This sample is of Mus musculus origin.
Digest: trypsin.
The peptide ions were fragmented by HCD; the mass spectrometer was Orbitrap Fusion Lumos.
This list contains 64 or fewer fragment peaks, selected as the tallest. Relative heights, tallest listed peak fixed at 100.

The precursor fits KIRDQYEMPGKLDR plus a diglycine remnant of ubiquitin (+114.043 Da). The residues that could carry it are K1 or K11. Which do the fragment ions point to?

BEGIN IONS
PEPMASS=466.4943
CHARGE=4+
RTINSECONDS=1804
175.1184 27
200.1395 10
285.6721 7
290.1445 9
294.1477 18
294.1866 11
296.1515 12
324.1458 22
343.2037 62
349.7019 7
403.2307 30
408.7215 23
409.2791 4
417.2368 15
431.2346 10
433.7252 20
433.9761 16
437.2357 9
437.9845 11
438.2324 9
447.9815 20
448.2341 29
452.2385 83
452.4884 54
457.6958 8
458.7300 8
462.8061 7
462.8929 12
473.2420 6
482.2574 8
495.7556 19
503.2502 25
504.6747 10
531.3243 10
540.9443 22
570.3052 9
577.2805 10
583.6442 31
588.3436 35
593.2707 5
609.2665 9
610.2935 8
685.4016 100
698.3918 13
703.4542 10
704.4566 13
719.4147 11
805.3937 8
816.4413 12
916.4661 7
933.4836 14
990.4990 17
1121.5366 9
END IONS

K1 carries the modification: K[+114.0429]IRDQYEMPGKLDR. The evidence from y6 2+ at 343.2037, y5 at 588.3436 and y6 at 685.4016 fits K1 and not K11.

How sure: 0.99
Ion assignments:
685.4016  y6
343.2037  y6 2+
588.3436  y5
403.2307  y3
175.1184  y1
503.2502  y12 3+
408.7215  y7 2+
540.9443  y13 3+
816.4413  y7
531.3243  y4
290.1445  y2
610.2935  y10-NH3 2+
285.6721  y5-H2O 2+
473.2420  y8 2+